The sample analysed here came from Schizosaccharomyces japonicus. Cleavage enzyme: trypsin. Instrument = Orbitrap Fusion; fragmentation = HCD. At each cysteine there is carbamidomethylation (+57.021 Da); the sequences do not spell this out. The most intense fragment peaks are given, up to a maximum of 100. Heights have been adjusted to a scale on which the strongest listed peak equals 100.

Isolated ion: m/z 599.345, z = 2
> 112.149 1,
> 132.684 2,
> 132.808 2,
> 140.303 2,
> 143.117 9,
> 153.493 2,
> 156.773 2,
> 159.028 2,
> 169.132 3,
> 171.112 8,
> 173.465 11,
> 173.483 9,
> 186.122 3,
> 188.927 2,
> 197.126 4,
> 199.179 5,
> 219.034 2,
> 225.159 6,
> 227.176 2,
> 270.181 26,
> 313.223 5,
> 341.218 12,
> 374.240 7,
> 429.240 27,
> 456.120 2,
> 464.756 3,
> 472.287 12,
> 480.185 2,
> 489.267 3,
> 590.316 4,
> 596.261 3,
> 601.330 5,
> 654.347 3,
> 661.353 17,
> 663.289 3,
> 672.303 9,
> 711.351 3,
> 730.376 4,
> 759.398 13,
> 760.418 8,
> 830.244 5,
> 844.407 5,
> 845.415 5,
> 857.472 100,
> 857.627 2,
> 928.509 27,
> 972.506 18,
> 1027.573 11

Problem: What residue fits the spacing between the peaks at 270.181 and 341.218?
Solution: The gap amounts to 71.037; the matching residue is alanine (A) at residue mass 71.037.

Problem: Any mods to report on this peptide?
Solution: No, none to report.

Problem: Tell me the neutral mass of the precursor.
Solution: 1196.675 Da; that is (m/z − 1.00728) times 2.

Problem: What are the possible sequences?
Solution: GIVAPVATDGLGK 99%

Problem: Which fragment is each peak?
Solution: 374.240 y4 | 489.267 y5 | 590.316 y6 | 661.353 y7 | 760.418 y8 | 857.472 y9 | 429.240 y9(2+) | 928.509 y10 | 464.756 y10(2+) | 1027.573 y11 | 171.112 b2 | 270.181 b3 | 341.218 b4 | 186.122 y2-H2O | 143.117 a2 | 313.223 a4 | 169.132 internal PV-CO | 197.126 internal PV

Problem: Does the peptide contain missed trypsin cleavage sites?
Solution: Missed cleavages: none.